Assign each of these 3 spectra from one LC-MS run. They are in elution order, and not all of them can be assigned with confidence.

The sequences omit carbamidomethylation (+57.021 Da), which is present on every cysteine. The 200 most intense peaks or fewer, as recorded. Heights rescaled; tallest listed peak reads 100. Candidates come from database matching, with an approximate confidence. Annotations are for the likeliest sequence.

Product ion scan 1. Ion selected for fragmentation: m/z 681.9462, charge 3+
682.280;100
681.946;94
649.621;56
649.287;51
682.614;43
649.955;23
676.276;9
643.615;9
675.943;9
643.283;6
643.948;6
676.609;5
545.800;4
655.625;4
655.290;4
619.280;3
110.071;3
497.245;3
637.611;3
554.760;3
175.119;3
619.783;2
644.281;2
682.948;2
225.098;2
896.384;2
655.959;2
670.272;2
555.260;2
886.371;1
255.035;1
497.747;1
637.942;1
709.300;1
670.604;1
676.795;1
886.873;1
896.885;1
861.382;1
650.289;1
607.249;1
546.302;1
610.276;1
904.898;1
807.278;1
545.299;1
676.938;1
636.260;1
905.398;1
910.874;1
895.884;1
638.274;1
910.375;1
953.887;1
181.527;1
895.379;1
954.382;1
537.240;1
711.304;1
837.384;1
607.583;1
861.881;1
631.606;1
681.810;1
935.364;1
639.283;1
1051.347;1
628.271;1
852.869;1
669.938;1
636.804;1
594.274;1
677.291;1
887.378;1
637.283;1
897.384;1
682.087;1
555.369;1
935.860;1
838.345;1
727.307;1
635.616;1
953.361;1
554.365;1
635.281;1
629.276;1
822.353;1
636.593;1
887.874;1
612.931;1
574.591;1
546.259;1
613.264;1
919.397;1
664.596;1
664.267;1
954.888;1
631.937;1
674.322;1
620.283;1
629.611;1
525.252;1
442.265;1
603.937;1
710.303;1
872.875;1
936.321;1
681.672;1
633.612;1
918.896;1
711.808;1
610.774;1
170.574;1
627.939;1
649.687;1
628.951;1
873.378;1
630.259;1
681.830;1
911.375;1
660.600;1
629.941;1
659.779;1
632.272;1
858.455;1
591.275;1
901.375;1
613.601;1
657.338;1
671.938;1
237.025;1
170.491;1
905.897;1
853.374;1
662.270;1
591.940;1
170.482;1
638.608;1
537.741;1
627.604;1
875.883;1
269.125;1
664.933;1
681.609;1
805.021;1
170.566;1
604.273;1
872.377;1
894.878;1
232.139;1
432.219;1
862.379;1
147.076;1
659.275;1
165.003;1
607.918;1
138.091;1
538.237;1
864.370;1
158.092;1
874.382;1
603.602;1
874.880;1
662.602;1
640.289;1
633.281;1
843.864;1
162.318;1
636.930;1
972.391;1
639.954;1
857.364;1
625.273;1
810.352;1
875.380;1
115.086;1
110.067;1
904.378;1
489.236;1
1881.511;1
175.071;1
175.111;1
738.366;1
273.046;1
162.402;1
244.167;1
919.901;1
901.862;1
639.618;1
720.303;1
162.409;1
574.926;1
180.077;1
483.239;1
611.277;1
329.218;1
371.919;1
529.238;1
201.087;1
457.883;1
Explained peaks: 175.119 y1 +R, 432.219 y4 +GAE, 546.259 y5 +N, 674.322 y6 +Q, 837.384 y7 +Y, 497.245 y8++ +R, 554.760 y9++ +D, 619.280 y10++ +E, 676.795 y11++ +D, 838.345 y13++ +RS[Phospho], 910.375 y15++ +GS, 607.249 y15+++, 953.887 y16++ +S, 636.260 y16+++, 225.098 b2 +HS, 525.252 b5 +GSR, 807.278 b7 +S[Phospho]D, 936.321 b8 +E, 1051.347 b9 +D, 935.364 b16++, 158.092 y1-NH3, 529.238 y5-NH3, 610.276 y10-H2O++, 711.304 y12-H3PO4++, 861.382 y15-H3PO4++, 901.862 y15-NH3++, 904.898 y16-H3PO4++, 594.274 b6-H3PO4, 709.300 b7-H3PO4, 886.371 b16-H3PO4++, 649.287 prec-H3PO4+++, 675.943 prec-H2O+++, 681.946 prec+++, 201.087 AE internal, 110.071 imm. H, 497.747 y8++ 13C, 555.260 y9++ 13C, 607.583 y15+++ 13C, 607.918 y15+++ 13C2, 610.774 y10-H2O++ 13C, 611.277 y10-H2O++ 13C2, 619.783 y10++ 13C, 620.283 y10++ 13C2, 636.593 y16+++ 13C, 636.930 y16+++ 13C2, 649.621 prec-H3PO4+++ 13C, 649.955 prec-H3PO4+++ 13C2, 650.289 prec-H3PO4+++ 13C3, 676.276 prec-H2O+++ 13C, 676.609 prec-H2O+++ 13C2, 676.938 prec-H2O+++ 13C3, 677.291 y11++ 13C, 682.280 prec+++ 13C, 682.614 prec+++ 13C2, 682.948 prec+++ 13C3, 710.303 b7-H3PO4 13C, 711.808 y12-H3PO4++ 13C, 861.881 y15-H3PO4++ 13C, 862.379 y15-H3PO4++ 13C2, 886.873 b16-H3PO4++ 13C, 887.378 b16-H3PO4++ 13C2, 887.874 b16-H3PO4++ 13C3, 905.398 y16-H3PO4++ 13C, 905.897 y16-H3PO4++ 13C2, 910.874 y15++ 13C, 911.375 y15++ 13C2, 935.860 b16++ 13C, 954.382 y16++ 13C, 954.888 y16++ 13C2
Leading candidate: HSGSRS[Phospho]DEDRYQNGAER [probable]; else HSGS[Phospho]RSDEDRYQNGAER [outside chance]
Matched intensity: 83% | Protein's organism: Homo sapiens

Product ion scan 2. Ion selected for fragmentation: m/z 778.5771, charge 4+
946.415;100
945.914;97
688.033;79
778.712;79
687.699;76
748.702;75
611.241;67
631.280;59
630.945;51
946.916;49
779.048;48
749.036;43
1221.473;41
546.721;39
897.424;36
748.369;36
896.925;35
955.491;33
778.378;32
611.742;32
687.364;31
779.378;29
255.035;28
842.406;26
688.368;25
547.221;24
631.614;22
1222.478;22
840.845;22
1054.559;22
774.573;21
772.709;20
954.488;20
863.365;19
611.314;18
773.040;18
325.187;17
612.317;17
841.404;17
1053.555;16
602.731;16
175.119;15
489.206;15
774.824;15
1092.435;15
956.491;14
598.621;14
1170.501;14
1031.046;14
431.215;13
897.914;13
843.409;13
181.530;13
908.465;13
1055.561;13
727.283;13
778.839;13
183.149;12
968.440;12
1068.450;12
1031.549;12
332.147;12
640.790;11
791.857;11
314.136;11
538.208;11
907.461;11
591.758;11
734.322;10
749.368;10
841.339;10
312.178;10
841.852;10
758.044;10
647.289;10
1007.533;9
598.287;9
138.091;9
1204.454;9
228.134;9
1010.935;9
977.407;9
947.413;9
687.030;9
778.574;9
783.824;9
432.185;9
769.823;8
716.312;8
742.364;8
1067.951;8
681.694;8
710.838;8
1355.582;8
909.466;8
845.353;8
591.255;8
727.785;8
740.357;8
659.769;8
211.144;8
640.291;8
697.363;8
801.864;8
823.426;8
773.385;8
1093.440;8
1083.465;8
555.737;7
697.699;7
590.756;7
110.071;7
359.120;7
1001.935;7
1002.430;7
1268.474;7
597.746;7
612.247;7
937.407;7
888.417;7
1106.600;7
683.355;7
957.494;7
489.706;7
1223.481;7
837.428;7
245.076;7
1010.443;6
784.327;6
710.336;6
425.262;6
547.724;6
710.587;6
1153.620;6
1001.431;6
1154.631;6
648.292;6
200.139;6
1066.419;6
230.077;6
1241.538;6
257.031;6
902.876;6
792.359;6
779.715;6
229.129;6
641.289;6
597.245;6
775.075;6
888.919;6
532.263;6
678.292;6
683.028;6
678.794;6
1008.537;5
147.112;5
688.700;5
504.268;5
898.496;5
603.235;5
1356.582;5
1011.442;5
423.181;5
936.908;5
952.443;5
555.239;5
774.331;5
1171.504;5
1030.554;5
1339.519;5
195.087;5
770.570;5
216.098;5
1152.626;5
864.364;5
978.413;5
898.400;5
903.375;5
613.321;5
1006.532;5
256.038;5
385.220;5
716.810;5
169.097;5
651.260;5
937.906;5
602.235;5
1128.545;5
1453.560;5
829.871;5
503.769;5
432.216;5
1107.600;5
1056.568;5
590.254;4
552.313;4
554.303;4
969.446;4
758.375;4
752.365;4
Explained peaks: 175.119 y1 +R, 312.178 y2 +H, 425.262 y3 +L, 554.303 y4 +E, 1066.419 y8, 1268.474 y10 +SD, 1339.519 y11 +A, 1453.560 y12 +N, 727.283 y12++, 783.824 y13++ +L, 840.845 y14++ +N, 945.914 y16++ +PL, 630.945 y16+++, 1010.443 y17++ +E, 1067.951 y18++ +D, 195.087 b2 +GH, 332.147 b3 +H, 431.215 b4 +V, 532.263 b5 +T, 647.289 b6 +D, 734.322 b7 +S, 863.365 b8 +E, 432.185 b8++, 977.407 b9 +N, 489.206 b9++, 1092.435 b10 +D, 546.721 b10++, 1221.473 b11 +E, 611.241 b11++, 659.769 b12++ +P, 716.312 b13++ +L, 829.871 b15++ +NL, 752.365 y6-H3PO4, 968.440 y8-H3PO4, 1083.465 y9-H3PO4, 1170.501 y10-H3PO4, 1241.538 y11-H3PO4, 1355.582 y12-H3PO4, 678.292 y12-H3PO4++, 774.824 y13-H2O++, 791.857 y14-H3PO4++, 896.925 y16-H3PO4++, 936.908 y16-H2O++, 937.407 y16-NH3++, 1001.431 y17-H2O++, 314.136 b3-H2O, 845.353 b8-H2O, 423.181 b8-H2O++, 538.208 b10-NH3++, 1204.454 b11-NH3, 602.235 b11-H2O++, 602.731 b11-NH3++, 651.260 b12-NH3++, 504.268 a5, 778.574 prec++++, 183.149 PL-CO internal, 200.139 LN-CO internal, 211.144 PL internal, 228.134 LN internal, 230.077 ND internal, 245.076 DE internal, 325.187 PLN internal, 359.120 END internal, 552.313 PLNLN internal, 110.071 imm. H, 432.216 b4 13C, 489.706 b9++ 13C, 547.221 b10++ 13C, 547.724 b10++ 13C2, 603.235 b11-NH3++ 13C, 611.742 b11++ 13C, 612.247 b11++ 13C2, 631.280 y16+++ 13C, 631.614 y16+++ 13C2, 648.292 b6 13C, 678.794 y12-H3PO4++ 13C, 716.810 b13++ 13C, 727.785 y12++ 13C, 784.327 y13++ 13C, 792.359 y14-H3PO4++ 13C, 841.339 y14++ 13C, 864.364 b8 13C, 897.424 y16-H3PO4++ 13C, 937.906 y16-NH3++ 13C, 946.415 y16++ 13C, 946.916 y16++ 13C2, 947.413 y16++ 13C3, 969.446 y8-H3PO4 13C, 978.413 b9 13C, 1001.935 y17-H2O++ 13C, 1002.430 y17-H2O++ 13C2, 1068.450 y18++ 13C, 1093.440 b10 13C, 1171.504 y10-H3PO4 13C, 1222.478 b11 13C, 1223.481 b11 13C2, 1356.582 y12-H3PO4 13C
Leading candidate: GHHVTDSENDEPLNLNASDSES[Phospho]EELHR [uncertain]; else GHHVTDSENDEPLNLNASDS[Phospho]ESEELHR [outside chance]
Protein's organism: Homo sapiens

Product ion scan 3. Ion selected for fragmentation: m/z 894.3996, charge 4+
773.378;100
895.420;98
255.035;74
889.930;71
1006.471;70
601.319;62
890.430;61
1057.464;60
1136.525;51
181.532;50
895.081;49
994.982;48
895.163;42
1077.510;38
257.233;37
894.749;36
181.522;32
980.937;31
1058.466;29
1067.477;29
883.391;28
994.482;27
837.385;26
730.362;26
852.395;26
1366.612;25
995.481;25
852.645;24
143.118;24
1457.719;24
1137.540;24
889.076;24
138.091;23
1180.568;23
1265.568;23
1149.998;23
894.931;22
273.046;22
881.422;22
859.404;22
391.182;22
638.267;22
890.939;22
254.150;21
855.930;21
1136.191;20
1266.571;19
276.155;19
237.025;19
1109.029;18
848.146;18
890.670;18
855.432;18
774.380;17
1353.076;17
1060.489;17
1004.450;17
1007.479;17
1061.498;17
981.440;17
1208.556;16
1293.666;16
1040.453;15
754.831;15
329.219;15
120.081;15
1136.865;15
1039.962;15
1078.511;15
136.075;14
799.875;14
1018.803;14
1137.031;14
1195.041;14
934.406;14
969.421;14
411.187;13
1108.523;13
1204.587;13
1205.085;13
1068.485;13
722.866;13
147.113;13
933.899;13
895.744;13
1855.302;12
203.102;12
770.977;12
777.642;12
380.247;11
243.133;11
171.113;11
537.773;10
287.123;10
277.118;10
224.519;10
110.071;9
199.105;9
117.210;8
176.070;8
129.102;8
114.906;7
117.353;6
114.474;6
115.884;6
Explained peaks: 147.113 y1 +K, 276.155 y2 +E, 391.182 y3 +D, 601.319 y5 +PI, 730.362 y6 +E, 859.404 y7 +E, 1006.471 y8 +F, 1077.510 y9 +A, 1208.556 y10 +M, 1265.568 y11 +G, 1366.612 y12 +T, 129.102 y1-H2O, 1060.489 y9-NH3, 110.071 imm. H, 120.081 imm. F, 1007.479 y8 13C, 1061.498 y9-NH3 13C, 1078.511 y9 13C, 1266.571 y11 13C
Leading candidate: ARHFS[Phospho]EHPSTSKM[Oxidation]NAQETATGMAFEEPIDEK at M+2 [uncertain]; else ARHFSEHPS[Phospho]TSKM[Oxidation]NAQETATGMAFEEPIDEK at M+2 [outside chance]; else ARHFS[Phospho]EHPSTSKM[Oxidation]N[Deamidated]AQETATGMAFEEPIDEK at M+1 [outside chance]; else ARHFSEHPSTS[Phospho]KM[Oxidation]NAQETATGMAFEEPIDEK at M+2 [outside chance]

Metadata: Organism of origin: Homo sapiens. K562 cells crosslinked with 2 mM DSBSO, FASP LysC/trypsin digestion, DBCO magnetic bead affinity enrichment, SEC fractionation; Aurora 25 cm C18 nanoLC, Orbitrap Eclipse with FAIMS, positive-mode DDA Top10 with stepped HCD. Proteolysis: trypsin. Run on Orbitrap Eclipse, fragmented with HCD.